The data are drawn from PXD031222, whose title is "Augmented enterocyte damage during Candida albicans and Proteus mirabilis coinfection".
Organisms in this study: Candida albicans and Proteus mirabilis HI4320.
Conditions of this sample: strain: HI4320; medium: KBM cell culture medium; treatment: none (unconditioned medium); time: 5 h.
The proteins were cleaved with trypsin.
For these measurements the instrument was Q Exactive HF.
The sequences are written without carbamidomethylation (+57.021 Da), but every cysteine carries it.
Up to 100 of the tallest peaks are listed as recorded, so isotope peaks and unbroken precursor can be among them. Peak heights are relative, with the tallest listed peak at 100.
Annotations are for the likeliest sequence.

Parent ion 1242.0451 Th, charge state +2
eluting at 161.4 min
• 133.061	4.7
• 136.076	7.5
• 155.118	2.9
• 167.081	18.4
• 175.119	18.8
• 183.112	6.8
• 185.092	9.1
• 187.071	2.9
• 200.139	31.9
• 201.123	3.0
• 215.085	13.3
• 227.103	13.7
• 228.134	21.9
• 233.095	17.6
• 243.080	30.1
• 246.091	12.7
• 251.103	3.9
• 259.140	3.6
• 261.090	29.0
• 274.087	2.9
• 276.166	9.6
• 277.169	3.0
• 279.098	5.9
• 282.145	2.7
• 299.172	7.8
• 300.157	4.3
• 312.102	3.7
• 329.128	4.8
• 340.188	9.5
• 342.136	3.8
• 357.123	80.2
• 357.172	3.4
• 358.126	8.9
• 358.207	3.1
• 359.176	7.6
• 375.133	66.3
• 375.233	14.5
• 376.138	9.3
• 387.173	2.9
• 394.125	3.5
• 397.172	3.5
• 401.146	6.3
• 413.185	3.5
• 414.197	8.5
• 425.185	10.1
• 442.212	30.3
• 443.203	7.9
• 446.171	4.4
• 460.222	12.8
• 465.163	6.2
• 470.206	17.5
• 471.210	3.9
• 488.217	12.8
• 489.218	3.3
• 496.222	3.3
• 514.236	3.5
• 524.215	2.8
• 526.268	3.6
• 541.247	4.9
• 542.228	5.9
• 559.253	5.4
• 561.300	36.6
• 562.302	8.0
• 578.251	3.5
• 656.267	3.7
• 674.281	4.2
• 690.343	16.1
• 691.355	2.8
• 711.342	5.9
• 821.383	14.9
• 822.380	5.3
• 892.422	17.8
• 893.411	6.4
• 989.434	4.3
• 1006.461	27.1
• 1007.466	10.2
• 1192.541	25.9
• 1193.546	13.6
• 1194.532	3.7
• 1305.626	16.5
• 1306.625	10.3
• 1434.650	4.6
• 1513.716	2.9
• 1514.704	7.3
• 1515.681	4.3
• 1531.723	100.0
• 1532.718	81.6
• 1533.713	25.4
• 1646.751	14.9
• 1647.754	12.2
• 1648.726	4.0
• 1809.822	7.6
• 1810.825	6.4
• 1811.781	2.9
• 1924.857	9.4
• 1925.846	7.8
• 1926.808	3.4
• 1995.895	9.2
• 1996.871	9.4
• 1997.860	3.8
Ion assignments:
175.119: y(1)
276.166: y(2)
375.233: y(3)
561.300: y(5)
690.343: y(6)
821.383: y(7)
892.422: y(8)
1006.461: y(9)
1192.541: y(10)
1305.626: y(11)
1531.723: y(13)
1646.751: y(14)
1809.822: y(15)
261.090: b(2)
375.133: b(3)
488.217: b(4)
559.253: b(5)
674.281: b(6)
259.140: y(2)-NH3
358.207: y(3)-NH3
989.434: y(9)-NH3
1513.716: y(13)-H2O
1514.704: y(13)-NH3
243.080: b(2)-H2O
357.123: b(3)-H2O
470.206: b(4)-H2O
541.247: b(5)-H2O
542.228: b(5)-NH3
656.267: b(6)-H2O
233.095: a(2)
460.222: a(4)
183.112: int VT-H2O
187.071: int AD
200.139: int NI-CO
201.123: int VT
227.103: int PE
228.134: int NI
246.091: int MN
251.103: int DY-CO
279.098: int DY
299.172: int NIA
300.157: int IAD
340.188: int PEL
359.176: int MNI
394.125: int DYD
414.197: int NIAD
446.171: int NAME
465.163: int ADYD
526.268: int PELW
711.342: int PELWNA
136.076: immonium Y
277.169: y(2)+i
358.126: b(3)-H2O+i
376.138: b(3)+i
471.210: b(4)-H2O+i
489.218: b(4)+i
562.302: y(5)+i
822.380: y(7)+i
1007.466: y(9)+i
1193.546: y(10)+i
1306.625: y(11)+i
1532.718: y(13)+i
1533.713: y(13)+2i
1647.754: y(14)+i
1810.825: y(15)+i
Proposed sequence: EMNIADYDPELWNAMEGEVTR - 0.99
Mods: none; Bond coverage: 17 of 20; Protein match: Serine hydroxymethyltransferase (glyA, B4EZV5); Protein positions: 5-25; Organism: Proteus mirabilis; Order taken from the database: E1-M2, P9-E10, G17-E18